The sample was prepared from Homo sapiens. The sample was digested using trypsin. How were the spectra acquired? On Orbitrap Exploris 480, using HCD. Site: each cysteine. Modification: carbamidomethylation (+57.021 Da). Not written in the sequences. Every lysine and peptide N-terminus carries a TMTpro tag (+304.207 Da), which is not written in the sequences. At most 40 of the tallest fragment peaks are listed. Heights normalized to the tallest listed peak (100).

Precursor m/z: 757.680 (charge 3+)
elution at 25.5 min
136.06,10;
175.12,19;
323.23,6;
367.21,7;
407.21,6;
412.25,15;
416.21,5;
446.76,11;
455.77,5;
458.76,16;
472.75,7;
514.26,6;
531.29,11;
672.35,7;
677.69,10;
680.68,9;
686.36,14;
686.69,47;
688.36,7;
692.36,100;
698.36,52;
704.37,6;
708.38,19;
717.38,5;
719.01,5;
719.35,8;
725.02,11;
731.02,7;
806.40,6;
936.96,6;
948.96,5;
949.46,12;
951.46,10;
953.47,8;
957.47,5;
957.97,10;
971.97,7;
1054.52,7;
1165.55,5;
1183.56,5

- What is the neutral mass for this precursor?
  Subtract 1.00728 from the m/z and multiply the result by 3: 2270.018 Da.

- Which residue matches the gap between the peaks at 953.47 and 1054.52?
  The step is 101.05; threonine (T) has residue mass 101.05 and matches it.

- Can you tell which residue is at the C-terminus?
  Arginine (R)

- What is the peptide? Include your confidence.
  RRHS[Phospho]S[Phospho]ETFSSTPSATR (0.85) or RRHS[Phospho]SET[Phospho]FSSTPSATR (0.10)
These differ only in where the modification sits.

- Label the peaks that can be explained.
  175.12 is y(1), 531.29 is y(5), 806.40 is y(8), 953.47 is y(9), 1054.52 is y(10), 1183.56 is y(11), 514.26 is y(5)-NH3, 1165.55 is y(11)-H2O, 412.25 is b(4)-H3PO4^2+, 725.02 is parent-H3PO4^3+